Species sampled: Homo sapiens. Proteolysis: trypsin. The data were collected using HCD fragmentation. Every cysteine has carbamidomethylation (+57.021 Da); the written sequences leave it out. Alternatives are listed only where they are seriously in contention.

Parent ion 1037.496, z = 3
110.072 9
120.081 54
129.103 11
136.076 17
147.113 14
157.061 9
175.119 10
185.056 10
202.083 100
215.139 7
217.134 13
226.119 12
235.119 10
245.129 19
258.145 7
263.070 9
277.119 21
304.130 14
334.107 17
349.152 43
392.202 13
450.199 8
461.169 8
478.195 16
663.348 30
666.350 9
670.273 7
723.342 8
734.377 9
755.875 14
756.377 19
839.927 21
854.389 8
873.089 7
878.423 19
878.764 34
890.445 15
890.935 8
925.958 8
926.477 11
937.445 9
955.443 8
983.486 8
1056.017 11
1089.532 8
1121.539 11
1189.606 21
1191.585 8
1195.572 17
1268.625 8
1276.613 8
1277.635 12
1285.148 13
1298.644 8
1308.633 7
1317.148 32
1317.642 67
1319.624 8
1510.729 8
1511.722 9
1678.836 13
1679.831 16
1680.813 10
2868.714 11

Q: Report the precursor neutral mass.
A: The expression (m/z − 1.00728) × 3 evaluates to 3109.466 Da.

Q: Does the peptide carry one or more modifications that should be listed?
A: Yes, the peptide has oxidation on M9.

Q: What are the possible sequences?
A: SNFEPFFMM[Oxidation]IATPAPHSPWTAAPQYQK
Match probability: 85%
Lower-ranked matches: SNFEPFFM[Oxidation]MIATPAPHSPWTAAPQYQK 15%
Localization is not certain.

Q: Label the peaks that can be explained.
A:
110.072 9 Imm-H
120.081 54 Imm-F
129.103 11 y1-18
136.076 17 Imm-Y
147.113 14 y1
157.061 9 n/a
175.119 10 n/a
185.056 10 b2-17
202.083 100 b2
215.139 7 n/a
217.134 13 internal PF-28
226.119 12 internal PQ
235.119 10 internal PH
245.129 19 internal PF
258.145 7 y2-17
263.070 9 n/a
277.119 21 internal FE
304.130 14 n/a
334.107 17 n/a
349.152 43 b3
392.202 13 n/a
450.199 8 a4
461.169 8 b4-17
478.195 16 b4
663.348 30 y5
666.350 9 n/a
670.273 7 internal PFFMM[Oxidation]
723.342 8 n/a
734.377 9 y6
755.875 14 y13(2+)
756.377 19 y13(2+) isotope
839.927 21 y15(2+)
854.389 8 n/a
873.089 7 n/a
878.423 19 n/a
878.764 34 n/a
890.445 15 y16(2+)
890.935 8 n/a
925.958 8 y17(2+)
926.477 11 n/a
937.445 9 n/a
955.443 8 n/a
983.486 8 n/a
1056.017 11 y19(2+)
1089.532 8 n/a
1121.539 11 y20(2+)
1189.606 21 y10
1191.585 8 n/a
1195.572 17 n/a
1268.625 8 y22(2+)
1276.613 8 y11
1277.635 12 n/a
1285.148 13 y23-64(2+)
1298.644 8 n/a
1308.633 7 y23-17(2+)
1317.148 32 y23(2+)
1317.642 67 y23(2+) isotope
1319.624 8 n/a
1510.729 8 y13
1511.722 9 y13 isotope
1678.836 13 y15
1679.831 16 y15 isotope
1680.813 10 n/a
2868.714 11 n/a